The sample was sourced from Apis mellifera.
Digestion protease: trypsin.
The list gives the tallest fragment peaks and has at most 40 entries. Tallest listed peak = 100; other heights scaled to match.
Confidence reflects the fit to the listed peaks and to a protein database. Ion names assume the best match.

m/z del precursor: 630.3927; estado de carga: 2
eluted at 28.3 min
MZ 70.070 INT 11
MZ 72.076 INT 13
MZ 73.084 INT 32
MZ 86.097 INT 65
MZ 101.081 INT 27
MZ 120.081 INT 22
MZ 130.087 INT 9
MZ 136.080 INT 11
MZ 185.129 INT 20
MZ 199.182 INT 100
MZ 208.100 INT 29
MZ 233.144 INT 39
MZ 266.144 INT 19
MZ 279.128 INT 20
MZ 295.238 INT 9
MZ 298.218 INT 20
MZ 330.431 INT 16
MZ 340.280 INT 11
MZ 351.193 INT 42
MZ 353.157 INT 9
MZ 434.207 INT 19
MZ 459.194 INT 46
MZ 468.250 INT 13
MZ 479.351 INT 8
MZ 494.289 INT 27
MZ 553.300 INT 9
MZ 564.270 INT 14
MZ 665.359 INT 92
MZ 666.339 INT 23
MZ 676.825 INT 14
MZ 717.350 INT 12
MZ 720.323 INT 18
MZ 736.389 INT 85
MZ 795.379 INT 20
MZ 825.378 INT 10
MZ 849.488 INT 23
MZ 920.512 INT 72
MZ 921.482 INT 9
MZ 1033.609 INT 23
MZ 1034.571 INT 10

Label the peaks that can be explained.
y3 at 351.193, y7 at 665.359, y8 at 736.389, y9 at 849.488, y10 at 920.512, y11 at 1033.609, y1-NH3 at 130.087, a2 at 199.182, int LA at 185.129, imm. L/I at 86.097, imm. F at 120.081

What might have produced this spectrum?
LILALAGGLSGFK
Match confidence: 0.99

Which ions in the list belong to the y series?
y3, y7, y8, y9, y10 and y11.

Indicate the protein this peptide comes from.
malate dehydrogenase (LOC725281, A0A7M7ILM9), residues 302 to 314.